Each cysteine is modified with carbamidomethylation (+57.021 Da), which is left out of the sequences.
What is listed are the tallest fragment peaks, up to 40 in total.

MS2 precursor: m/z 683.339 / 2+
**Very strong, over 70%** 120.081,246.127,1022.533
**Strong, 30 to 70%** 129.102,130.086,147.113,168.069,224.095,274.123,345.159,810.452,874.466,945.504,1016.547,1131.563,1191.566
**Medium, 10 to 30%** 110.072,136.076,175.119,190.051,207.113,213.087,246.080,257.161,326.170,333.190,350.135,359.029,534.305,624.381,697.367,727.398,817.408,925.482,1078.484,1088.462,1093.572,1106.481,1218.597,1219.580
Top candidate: unknown
Neutral mass: 1364.663 Da

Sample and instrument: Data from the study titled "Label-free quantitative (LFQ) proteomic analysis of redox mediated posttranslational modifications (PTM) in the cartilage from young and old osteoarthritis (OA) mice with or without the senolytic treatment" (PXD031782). In terms of species, the sample is from Mus musculus. Recorded for this sample: strain: C57BL/6; material: knee joint cartilage; health: osteoarthritis (anterior cruciate ligament transection). Digestion protease: trypsin. For these measurements the instrument was Q Exactive HF.